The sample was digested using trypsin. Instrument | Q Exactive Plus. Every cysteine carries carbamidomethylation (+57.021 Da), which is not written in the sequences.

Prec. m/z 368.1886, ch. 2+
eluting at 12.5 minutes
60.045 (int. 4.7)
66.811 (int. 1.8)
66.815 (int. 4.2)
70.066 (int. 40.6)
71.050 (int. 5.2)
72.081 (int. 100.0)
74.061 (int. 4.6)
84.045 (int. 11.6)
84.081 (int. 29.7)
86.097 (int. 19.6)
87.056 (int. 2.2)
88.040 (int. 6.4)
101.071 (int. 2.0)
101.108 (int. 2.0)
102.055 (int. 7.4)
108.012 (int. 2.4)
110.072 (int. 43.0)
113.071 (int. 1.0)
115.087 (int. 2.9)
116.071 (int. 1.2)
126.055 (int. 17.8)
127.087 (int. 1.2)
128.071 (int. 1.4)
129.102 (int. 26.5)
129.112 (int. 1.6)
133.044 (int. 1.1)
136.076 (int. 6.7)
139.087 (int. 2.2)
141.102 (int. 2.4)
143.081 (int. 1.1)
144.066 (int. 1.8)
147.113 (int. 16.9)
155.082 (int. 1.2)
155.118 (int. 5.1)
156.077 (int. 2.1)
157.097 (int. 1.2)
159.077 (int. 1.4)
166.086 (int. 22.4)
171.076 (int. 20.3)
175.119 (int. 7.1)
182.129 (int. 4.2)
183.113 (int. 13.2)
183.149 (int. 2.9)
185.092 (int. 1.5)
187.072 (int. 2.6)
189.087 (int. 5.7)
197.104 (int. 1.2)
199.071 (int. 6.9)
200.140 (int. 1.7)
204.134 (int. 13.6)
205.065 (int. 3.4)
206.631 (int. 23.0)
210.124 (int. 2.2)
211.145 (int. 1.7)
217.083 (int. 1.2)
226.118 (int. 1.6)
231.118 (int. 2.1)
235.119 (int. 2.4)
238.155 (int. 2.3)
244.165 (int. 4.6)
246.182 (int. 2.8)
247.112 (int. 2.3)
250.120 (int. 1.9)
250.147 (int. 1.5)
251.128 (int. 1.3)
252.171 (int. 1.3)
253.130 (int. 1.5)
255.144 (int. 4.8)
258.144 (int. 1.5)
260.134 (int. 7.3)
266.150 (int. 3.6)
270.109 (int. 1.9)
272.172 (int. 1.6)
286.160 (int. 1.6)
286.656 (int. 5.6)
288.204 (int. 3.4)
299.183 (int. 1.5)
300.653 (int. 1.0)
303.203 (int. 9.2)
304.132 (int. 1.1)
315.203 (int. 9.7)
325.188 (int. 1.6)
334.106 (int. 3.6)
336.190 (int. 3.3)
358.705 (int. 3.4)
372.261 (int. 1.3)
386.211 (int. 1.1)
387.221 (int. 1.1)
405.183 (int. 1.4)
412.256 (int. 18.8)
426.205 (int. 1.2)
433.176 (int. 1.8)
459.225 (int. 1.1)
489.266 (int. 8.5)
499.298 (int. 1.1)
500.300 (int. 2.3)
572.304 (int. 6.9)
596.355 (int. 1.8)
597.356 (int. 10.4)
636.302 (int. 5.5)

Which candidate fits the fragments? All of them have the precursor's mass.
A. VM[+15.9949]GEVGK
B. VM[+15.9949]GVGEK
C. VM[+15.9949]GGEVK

VM[+15.9949]GEVGK (A). Per candidate, the matched b and y ions number 8 for A, 5 for B and 6 for C.

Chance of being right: 99%
Peak identities: 147.113 y1; 204.134 y2; 303.203 y3; 489.266 y5; 636.302 y6; 247.112 b2; 304.132 b3; 433.176 b4; 129.102 y1-H2O; 572.304 y6-CH4SO; 183.113 b2-CH4SO; 405.183 a4; 336.190 precursor-CH4SO^2; 334.106 internal-M[+15.9949]GE; 72.081 imm V; 84.045 imm E-H2O; 84.081 imm K-NH3; 101.108 imm K; 102.055 imm E